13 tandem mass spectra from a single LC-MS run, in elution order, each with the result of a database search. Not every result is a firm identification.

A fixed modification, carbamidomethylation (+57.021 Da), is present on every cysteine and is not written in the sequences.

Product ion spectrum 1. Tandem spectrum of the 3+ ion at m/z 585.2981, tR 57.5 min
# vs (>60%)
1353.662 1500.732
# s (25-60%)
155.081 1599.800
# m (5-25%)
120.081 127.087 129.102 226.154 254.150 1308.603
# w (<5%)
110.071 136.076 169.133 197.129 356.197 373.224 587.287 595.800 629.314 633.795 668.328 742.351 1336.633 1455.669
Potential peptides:
1. PGVFSFLDPLAYEIW: about even
Measured neutral mass: 1752.872 Da
Ion assignments:
- 120.081: imm(F)
- 127.087: a2
- 136.076: imm(Y)
- 155.081: b2
- 226.154: a3
- 254.150: b3
- 1353.662: y11
- 1500.732: y12
- 1599.800: y13

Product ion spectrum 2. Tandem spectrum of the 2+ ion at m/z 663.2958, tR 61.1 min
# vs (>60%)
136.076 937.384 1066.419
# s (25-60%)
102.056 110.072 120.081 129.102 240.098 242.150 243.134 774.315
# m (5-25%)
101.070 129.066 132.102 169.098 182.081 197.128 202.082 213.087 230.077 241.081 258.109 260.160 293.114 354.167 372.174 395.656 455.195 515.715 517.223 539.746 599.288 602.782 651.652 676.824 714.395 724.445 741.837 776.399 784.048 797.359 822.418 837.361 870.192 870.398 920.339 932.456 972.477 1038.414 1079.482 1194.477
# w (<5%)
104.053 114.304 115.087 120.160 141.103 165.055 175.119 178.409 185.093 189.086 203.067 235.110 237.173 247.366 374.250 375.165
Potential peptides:
1. NDMRQEYEQL: highly likely
Elemental formula: C54H84N16O21S; Measured neutral mass: 1324.577 Da
Ion assignments:
- 101.070: imm(Q)
- 102.056: imm(E)
- 104.053: imm(M)
- 132.102: y1
- 136.076: imm(Y)
- 202.082: a2
- 230.077: b2
- 240.098: internal QE-H2O
- 242.150: y2-H2O
- 243.134: y2-NH3
- 258.109: internal QE
- 260.160: y2
- 293.114: internal EY
- 372.174: y3-NH3
- 517.223: b4
- 539.746: y8-H2O^2
- 774.315: b6
- 920.339: b7-NH3
- 937.384: b7
- 1066.419: b8
- 1079.482: y8-NH3
- 1194.477: b9

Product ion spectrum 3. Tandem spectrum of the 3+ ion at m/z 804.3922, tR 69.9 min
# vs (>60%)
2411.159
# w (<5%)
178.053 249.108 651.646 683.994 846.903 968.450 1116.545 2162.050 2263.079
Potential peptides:
1. SREEVRFPDRQYEPYPITE: about even
Measured neutral mass: 2410.155 Da
Ion assignments:
- 249.108: y2
- 846.903: b13^2
- 968.450: b15-NH3^2
- 1116.545: b9
- 2411.159: precursor

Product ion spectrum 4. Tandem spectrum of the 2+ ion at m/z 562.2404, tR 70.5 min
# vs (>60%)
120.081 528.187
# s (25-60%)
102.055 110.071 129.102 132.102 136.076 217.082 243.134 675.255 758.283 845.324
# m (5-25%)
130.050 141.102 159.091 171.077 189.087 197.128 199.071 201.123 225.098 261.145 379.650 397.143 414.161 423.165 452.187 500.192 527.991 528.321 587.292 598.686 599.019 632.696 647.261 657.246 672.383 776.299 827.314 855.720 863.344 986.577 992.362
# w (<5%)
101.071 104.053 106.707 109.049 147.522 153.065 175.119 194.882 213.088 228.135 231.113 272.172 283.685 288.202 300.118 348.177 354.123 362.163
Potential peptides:
1. HSDGMFTSEL: almost certain
Elemental formula: C47H70N12O18S; Measured neutral mass: 1122.466 Da
Ion assignments:
- 102.055: imm(E)
- 104.053: imm(M)
- 110.071: imm(H)
- 120.081: imm(F)
- 132.102: y1
- 171.077: internal TS-H2O
- 189.087: internal TS
- 199.071: internal SE-H2O
- 217.082: internal SE
- 225.098: b2
- 243.134: y2-H2O
- 261.145: y2
- 348.177: y3
- 379.650: b7-H2O^2
- 397.143: b4
- 423.165: b8-H2O^2
- 500.192: a5
- 528.187: b5
- 647.261: a6
- 657.246: b6-H2O
- 675.255: b6
- 758.283: b7-H2O
- 776.299: b7
- 845.324: b8-H2O
- 863.344: b8
- 992.362: b9

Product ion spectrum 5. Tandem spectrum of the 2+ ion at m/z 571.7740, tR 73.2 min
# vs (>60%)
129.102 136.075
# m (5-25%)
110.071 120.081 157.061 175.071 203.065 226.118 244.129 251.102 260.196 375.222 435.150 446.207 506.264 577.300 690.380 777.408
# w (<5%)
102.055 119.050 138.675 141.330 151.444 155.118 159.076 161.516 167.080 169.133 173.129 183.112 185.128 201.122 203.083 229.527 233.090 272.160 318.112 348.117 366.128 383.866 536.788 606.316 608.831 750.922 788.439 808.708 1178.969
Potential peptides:
1. SDYSIAMDKI: almost certain
Elemental formula: C49H79N11O18S; Measured neutral mass: 1141.533 Da
Ion assignments:
- 136.075: imm(Y)
- 173.129: internal SI-CO
- 175.071: a2
- 183.112: internal SI-H2O
- 185.128: internal IA
- 201.122: internal SI
- 203.065: b2
- 203.083: internal AM
- 233.090: internal YS-H2O
- 244.129: internal DK
- 251.102: internal YS
- 260.196: y2
- 272.160: internal SIA
- 318.112: internal AMD
- 348.117: b3-H2O
- 366.128: b3
- 375.222: y3
- 435.150: b4-H2O
- 446.207: internal AMDK
- 506.264: y4
- 577.300: y5
- 690.380: y6
- 777.408: y7

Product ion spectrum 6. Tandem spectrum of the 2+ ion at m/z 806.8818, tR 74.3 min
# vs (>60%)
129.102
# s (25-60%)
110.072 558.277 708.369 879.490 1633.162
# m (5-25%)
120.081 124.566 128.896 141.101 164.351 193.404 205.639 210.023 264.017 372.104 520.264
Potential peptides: not identified
Measured neutral mass: 1611.749 Da

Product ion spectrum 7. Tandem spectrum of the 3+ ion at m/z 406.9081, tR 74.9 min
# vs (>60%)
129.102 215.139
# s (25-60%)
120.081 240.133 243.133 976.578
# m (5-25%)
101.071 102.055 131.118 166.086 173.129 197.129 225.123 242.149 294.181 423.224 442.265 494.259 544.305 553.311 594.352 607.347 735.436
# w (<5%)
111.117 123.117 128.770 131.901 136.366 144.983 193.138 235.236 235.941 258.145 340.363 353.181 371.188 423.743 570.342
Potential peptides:
1. LELQKIAEKF: almost certain
Elemental formula: C57H95N13O16; Measured neutral mass: 1217.702 Da
Ion assignments:
- 101.071: imm(Q)
- 102.055: imm(E)
- 120.081: imm(F)
- 166.086: y1
- 215.139: a2
- 225.123: b2-H2O
- 240.133: internal EK-H2O
- 242.149: internal LQ
- 243.133: b2
- 258.145: internal EK
- 294.181: y2
- 423.224: y3
- 423.743: y7-NH3^2
- 442.265: internal KIAE
- 494.259: y4
- 544.305: y9-H2O^2
- 553.311: y9^2
- 594.352: b5-H2O
- 607.347: y5
- 735.436: y6
- 976.578: y8

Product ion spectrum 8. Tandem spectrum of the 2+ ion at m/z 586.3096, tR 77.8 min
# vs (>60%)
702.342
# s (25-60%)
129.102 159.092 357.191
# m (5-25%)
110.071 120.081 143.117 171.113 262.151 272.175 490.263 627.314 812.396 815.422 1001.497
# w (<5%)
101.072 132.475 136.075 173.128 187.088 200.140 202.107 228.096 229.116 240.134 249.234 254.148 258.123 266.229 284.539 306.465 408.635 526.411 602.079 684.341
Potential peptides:
1. VAWIPDVESR: highly likely
Elemental formula: C53H82N14O16; Measured neutral mass: 1170.605 Da
Ion assignments:
- 143.117: a2
- 159.092: imm(W)
- 171.113: b2
- 229.116: internal VE
- 258.123: internal AW
- 262.151: y2
- 357.191: b3
- 490.263: y4
- 684.341: y6-H2O
- 702.342: y6
- 815.422: y7
- 1001.497: y8

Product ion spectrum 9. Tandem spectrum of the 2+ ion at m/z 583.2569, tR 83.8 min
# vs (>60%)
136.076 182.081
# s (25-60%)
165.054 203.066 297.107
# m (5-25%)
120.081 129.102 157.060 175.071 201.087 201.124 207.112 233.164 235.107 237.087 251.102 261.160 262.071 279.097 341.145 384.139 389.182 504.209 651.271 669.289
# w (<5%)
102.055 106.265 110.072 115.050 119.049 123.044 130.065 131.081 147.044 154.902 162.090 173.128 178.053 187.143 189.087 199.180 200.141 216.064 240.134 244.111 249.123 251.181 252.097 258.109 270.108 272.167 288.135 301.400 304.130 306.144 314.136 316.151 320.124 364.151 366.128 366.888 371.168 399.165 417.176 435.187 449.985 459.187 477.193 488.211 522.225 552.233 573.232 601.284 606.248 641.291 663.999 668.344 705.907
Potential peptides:
1. YAEGTFISDY: almost certain
Elemental formula: C54H72N10O19; Measured neutral mass: 1164.499 Da
Ion assignments:
- 102.055: imm(E)
- 120.081: imm(F)
- 136.076: imm(Y)
- 173.128: internal IS-CO
- 175.071: internal SD-CO
- 182.081: y1
- 201.087: internal AE
- 201.124: internal IS
- 203.066: internal SD
- 207.112: a2
- 233.164: internal FI-CO
- 235.107: b2
- 249.123: internal TF
- 258.109: internal AEG
- 261.160: internal FI
- 279.097: y2-H2O
- 288.135: internal GTF-H2O
- 297.107: y2
- 306.144: internal GTF
- 316.151: internal ISD
- 364.151: b3
- 366.128: y3-H2O
- 384.139: y3
- 435.187: internal EGTF
- 504.209: b5-H2O
- 522.225: b5
- 641.291: a6
- 651.271: b6-H2O
- 669.289: b6

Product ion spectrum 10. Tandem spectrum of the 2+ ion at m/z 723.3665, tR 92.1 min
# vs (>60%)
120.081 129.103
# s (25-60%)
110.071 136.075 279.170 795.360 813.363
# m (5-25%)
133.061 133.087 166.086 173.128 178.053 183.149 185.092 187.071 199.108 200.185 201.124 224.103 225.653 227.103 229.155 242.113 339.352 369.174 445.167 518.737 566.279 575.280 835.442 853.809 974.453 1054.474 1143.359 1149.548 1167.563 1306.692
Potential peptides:
1. FCHPLSAPGSLIF: highly likely
Elemental formula: C68H100N16O17S; Measured neutral mass: 1444.718 Da
Ion assignments:
- 110.071: imm(H)
- 120.081: imm(F)
- 166.086: y1
- 173.128: internal LS-CO
- 201.124: internal LS
- 224.103: internal PGS-H2O
- 242.113: internal PGS
- 279.170: y2
- 445.167: b3
- 518.737: b10-H2O^2
- 575.280: b11-H2O^2
- 795.360: b7-H2O
- 813.363: b7
- 1054.474: b10
- 1149.548: b11-H2O
- 1167.563: b11

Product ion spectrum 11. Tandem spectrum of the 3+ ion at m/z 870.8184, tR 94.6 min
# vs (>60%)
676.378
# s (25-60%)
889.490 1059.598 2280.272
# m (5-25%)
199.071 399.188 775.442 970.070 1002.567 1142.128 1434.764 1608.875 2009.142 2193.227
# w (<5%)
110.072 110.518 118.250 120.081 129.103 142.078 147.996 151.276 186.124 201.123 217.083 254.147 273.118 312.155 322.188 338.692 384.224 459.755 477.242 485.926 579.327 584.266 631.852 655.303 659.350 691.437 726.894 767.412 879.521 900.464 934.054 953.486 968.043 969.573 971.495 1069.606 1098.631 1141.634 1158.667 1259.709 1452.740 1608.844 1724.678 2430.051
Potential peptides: unidentified
Measured neutral mass: 2609.433 Da

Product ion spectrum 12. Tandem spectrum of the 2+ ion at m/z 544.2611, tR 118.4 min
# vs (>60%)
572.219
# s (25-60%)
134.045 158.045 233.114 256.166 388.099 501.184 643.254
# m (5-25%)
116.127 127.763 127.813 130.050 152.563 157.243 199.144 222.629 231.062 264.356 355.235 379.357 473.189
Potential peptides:
1. (+42.01)-DDDIAALVVD: almost certain
Elemental formula: C46H74N10O20; Measured neutral mass: 1086.508 Da
Ion assignments:
- 130.050: a1
- 134.045: y1
- 158.045: b1
- 199.144: internal VV
- 231.062: internal DD
- 233.114: y2
- 256.166: internal IAA
- 355.235: internal AALV
- 388.099: b3
- 473.189: a4
- 501.184: b4
- 572.219: b5
- 643.254: b6

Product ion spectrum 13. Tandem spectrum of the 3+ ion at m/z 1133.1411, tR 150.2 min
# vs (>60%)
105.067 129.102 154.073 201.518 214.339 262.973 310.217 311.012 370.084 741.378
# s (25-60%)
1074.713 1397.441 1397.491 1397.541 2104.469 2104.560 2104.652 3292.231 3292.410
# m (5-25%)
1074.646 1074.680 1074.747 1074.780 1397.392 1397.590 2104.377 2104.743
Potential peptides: none found
Measured neutral mass: 3396.401 Da

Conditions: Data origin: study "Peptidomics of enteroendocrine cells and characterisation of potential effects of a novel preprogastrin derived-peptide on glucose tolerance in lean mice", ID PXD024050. Organism(s): Mus musculus. FACS-sorted cells or tissue homogenised in 6 M guanidine HCl, 80% acetonitrile precipitation, HLB µElution SPE, reduction and alkylation; nano-flow LC-MS/MS on Q Exactive Plus, data-dependent acquisition, PEAKS identification. No enzymatic digestion preceded the measurement of these peptides.